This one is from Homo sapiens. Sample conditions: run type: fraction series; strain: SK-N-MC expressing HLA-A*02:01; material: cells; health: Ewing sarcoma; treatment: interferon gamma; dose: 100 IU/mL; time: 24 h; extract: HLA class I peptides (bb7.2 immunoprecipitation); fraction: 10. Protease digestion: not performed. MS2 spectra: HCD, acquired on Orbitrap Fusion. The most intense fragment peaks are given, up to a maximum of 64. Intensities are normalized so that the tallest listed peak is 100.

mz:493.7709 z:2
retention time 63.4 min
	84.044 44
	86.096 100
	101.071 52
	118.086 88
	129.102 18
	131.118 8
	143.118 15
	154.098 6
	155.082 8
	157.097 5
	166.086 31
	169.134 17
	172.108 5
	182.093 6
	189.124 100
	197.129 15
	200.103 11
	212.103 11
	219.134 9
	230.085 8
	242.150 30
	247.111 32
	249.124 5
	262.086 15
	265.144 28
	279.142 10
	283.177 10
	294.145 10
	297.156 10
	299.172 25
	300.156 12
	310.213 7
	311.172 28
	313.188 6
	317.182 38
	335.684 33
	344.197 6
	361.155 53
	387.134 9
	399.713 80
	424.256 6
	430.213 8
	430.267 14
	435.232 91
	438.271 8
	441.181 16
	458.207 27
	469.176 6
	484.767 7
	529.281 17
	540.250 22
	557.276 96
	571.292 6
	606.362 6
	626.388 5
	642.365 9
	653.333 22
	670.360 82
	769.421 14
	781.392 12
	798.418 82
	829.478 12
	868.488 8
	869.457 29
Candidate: VM[Oxidation]NPVIQAV
Estimated probability: 99%
Other candidates: none close
Modified residues: oxidation on M2 | Calculated monoisotopic mass: 985.5267 Da | Error: +0.6 ppm | From protein: MAX gene-associated protein (MGA, Q8IWI9) | Protein positions: 1863-1871 | Protein's organism: Homo sapiens | Order not shown by the fragments: V1-M2
Assigned peaks:
	84.044 44 "immonium Q-NH3"
	86.096 100 "immonium L/I"
	101.071 52 "immonium Q"
	118.086 88 "y1"
	129.102 18 "?"
	131.118 8 "?"
	143.118 15 "?"
	154.098 6 "?"
	155.082 8 "?"
	157.097 5 "?"
	166.086 31 "?"
	169.134 17 "internal PV-CO"
	172.108 5 "internal QA-CO"
	182.093 6 "?"
	189.124 100 "y2"
	197.129 15 "internal PV"
	200.103 11 "internal QA"
	212.103 11 "internal NP"
	219.134 9 "?"
	230.085 8 "?"
	242.150 30 "internal IQ"
	247.111 32 "b2"
	249.124 5 "?"
	262.086 15 "internal M[Oxidation]N"
	265.144 28 "?"
	279.142 10 "?"
	283.177 10 "?"
	294.145 10 "?"
	297.156 10 "b3-CH4SO"
	299.172 25 "y3-H2O"
	300.156 12 "y3-NH3"
	310.213 7 "internal PVI"
	311.172 28 "internal NPV"
	313.188 6 "internal IQA"
	317.182 38 "y3"
	335.684 33 "?"
	344.197 6 "?"
	361.155 53 "b3"
	387.134 9 "?"
	399.713 80 "?"
	424.256 6 "internal NPVI"
	430.213 8 "a4"
	430.267 14 "y4"
	435.232 91 "?"
	438.271 8 "internal PVIQ"
	441.181 16 "b4-NH3"
	458.207 27 "b4"
	469.176 6 "?"
	484.767 7 "p-H2O²⁺"
	529.281 17 "a5"
	540.250 22 "b5-NH3"
	557.276 96 "b5"
	571.292 6 "?"
	606.362 6 "b6-CH4SO"
	626.388 5 "y6"
	642.365 9 "a6"
	653.333 22 "b6-NH3"
	670.360 82 "b6"
	769.421 14 "?"
	781.392 12 "b7-NH3"
	798.418 82 "b7"
	829.478 12 "?"
	868.488 8 "?"
	869.457 29 "b8"